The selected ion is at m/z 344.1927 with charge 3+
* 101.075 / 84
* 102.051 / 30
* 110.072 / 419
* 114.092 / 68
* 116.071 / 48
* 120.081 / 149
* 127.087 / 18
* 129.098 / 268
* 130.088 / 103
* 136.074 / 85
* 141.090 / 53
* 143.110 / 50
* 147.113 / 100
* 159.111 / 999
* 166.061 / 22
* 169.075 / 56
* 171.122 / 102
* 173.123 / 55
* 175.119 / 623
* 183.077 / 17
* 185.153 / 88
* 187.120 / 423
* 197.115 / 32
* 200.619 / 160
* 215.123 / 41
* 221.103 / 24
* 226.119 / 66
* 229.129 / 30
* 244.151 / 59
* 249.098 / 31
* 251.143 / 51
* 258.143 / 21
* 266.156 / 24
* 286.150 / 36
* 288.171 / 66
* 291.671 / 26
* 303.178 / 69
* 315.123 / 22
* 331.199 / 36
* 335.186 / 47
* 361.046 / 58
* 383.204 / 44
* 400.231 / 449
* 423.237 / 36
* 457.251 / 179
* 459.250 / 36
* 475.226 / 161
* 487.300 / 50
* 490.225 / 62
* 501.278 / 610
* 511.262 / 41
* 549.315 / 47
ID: LFLEAGPQR
Confidence: high
Modified residues: none; Error: -4.3 ppm; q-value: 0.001; Stretches of unproven order: F2-A5
Marked peaks:
175.119 → y1 +R
303.178 → y2 +Q
400.231 → y3 +P
200.619 → y3++
457.251 → y4 +G
229.129 → y4++
459.250 → y8++
286.150 → y2-NH3
383.204 → y3-NH3
511.262 → y5-NH3
226.119 → int. AGP
120.081 → imm(F)

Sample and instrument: The material is from Gallus gallus. Proteins were proteolysed with trypsin. Recorded on Q Exactive.